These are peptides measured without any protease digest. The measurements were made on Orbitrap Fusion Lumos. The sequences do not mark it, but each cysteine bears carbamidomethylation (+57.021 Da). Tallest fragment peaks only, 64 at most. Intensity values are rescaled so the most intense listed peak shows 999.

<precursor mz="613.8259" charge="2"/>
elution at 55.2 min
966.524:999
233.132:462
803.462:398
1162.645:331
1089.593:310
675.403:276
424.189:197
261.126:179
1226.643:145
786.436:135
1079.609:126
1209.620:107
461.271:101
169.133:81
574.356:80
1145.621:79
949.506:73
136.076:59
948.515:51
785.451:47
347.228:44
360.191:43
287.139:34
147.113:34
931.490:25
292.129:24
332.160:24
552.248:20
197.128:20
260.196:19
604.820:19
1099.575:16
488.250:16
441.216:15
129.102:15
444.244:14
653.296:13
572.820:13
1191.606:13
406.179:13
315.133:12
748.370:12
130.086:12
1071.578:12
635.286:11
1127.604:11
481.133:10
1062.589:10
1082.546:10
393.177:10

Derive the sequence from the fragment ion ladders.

Converting the precursor at m/z 613.8259 (2+) to neutral mass gives 1225.637 Da.

y series, read from the C-terminus, starting from water plus a proton (19.018):
y1 147.113: +128.095 = K
y2 260.196: +113.083 = L/I
y3 347.228: +87.032 = S
y4 461.271: +114.043 = N
y5 574.356: +113.085 = L/I
y6 675.403: +101.047 = T
y7 803.462: +128.059 = Q
y8 966.524: +163.062 = Y
y9 1079.609: +113.085 = L/I
Whole peptide (MH+) minus the last y ion: 147.04 = M(+15.99)

b series, N-terminal end first, starting from the mass of a proton (1.007):
b2 261.126: +260.119 = a gap that may be L/I + M(+15.99), or P + Y (this step gives no order)
b3 424.189: +163.063 = Y
b4 552.248: +128.059 = Q
b5 653.296: +101.048 = T

It matches M[Oxidation]LYQTINSLK, which is 1225.638 Da by calculation. The steps do not tell L from I, so the letters chosen there are not shown by the ladders.

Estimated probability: 99%
Peaks accounted for:
* 966.524 = y8
* 233.132 = a2
* 803.462 = y7
* 675.403 = y6
* 424.189 = b3
* 261.126 = b2
* 1226.643 = parent
* 786.436 = y7-NH3
* 1079.609 = y9
* 461.271 = y4
* 574.356 = y5
* 949.506 = y8-NH3
* 136.076 = immonium Y
* 948.515 = y8-H2O
* 785.451 = y7-H2O
* 347.228 = y3
* 360.191 = b3-CH4SO
* 147.113 = y1
* 292.129 = int. YQ
* 552.248 = b4
* 197.128 = b2-CH4SO
* 260.196 = y2
* 604.820 = parent-H2O(2+)
* 488.250 = b4-CH4SO
* 129.102 = y1-H2O
* 444.244 = y4-NH3
* 653.296 = b5
* 406.179 = b3-H2O
* 748.370 = b6-H2O
* 130.086 = y1-NH3
* 635.286 = b5-H2O
* 1062.589 = y9-NH3
* 393.177 = int. YQT